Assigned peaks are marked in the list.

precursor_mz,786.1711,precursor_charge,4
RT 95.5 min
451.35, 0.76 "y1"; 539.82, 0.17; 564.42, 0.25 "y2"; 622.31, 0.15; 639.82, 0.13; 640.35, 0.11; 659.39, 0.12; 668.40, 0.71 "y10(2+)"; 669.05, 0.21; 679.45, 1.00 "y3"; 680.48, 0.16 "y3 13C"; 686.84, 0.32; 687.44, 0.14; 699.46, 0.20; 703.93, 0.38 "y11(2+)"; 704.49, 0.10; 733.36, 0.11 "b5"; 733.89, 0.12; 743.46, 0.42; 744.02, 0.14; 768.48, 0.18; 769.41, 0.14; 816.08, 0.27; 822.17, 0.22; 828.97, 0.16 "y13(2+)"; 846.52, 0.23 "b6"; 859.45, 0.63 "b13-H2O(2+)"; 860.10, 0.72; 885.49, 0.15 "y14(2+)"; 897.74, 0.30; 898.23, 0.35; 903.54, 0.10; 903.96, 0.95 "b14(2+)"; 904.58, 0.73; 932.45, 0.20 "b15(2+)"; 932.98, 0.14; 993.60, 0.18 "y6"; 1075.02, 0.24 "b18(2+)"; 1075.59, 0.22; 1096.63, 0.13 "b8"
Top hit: [+304.2071]-QTAGAISYFELSYAGDGINTVDLK[+304.2071] (near certain, 99%)
PTMs: a TMTpro tag on the N-terminus and a TMTpro tag on K24 | Chemical formula: C129[13C]14H223N29[15N]4O45 | Theoretical neutral mass: 3140.6527 Da | Bonds covered: 12 of 23 | Species: Streptomyces formicae | Stretches of unproven order: Q1-A5, S7-Y8, F9-E10, S12-Y13, D16-I18, N19-V21

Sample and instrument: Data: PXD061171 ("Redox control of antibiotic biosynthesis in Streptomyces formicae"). The sample material stems from Streptomyces formicae. Conditions of this sample: material: whole-cell biomass; medium: SFM agar; time: 5 days growth. Proteolysis was carried out with trypsin. Instrument: Orbitrap Eclipse (fragmentation by CID). Fragment m/z values are accurate only to about 0.5.